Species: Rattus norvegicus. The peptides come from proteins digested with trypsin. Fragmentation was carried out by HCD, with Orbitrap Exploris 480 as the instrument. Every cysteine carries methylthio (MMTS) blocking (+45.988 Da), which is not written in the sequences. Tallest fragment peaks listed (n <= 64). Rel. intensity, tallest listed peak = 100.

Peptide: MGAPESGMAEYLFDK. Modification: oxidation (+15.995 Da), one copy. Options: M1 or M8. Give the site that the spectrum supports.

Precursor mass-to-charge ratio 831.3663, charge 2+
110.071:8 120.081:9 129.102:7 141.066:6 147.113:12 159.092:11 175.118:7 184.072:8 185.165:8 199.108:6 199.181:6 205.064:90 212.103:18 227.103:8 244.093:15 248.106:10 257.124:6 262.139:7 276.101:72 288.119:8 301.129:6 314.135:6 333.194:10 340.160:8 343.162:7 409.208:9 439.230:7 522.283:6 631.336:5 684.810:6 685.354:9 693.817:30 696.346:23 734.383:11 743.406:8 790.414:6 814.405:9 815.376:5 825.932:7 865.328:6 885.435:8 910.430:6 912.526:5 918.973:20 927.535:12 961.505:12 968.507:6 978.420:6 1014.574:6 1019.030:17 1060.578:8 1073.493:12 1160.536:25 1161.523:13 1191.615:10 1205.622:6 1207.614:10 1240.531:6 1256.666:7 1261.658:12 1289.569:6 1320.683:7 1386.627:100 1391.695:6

There is a fit between b2+ at 205.064, b3+ at 276.101 and y12+ at 1386.627 and M1, and none between b2+ at 205.064, b3+ at 276.101 and y12+ at 1386.627 and M8. M1 bears the modification, and the peptide is M[Oxidation]GAPESGMAEYLFDK.

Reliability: almost certain
Matched peaks: immonium F (120.081), y1-H2O+ (129.102), b2-CH4SO+ (141.066), y1+ (147.113), int. PE-CO (199.108), b2+ (205.064), b3-CH4SO+ (212.103), int. PE (227.103), a3+ (248.106), y2+ (262.139), b3+ (276.101), int. PES (314.135), y3+ (409.208), y12-H2O++ (684.810), y5+ (685.354), y12++ (693.817), y6+ (814.405), y7+ (885.435), y9+ (1073.493), y10+ (1160.536), y11+ (1289.569), y12+ (1386.627)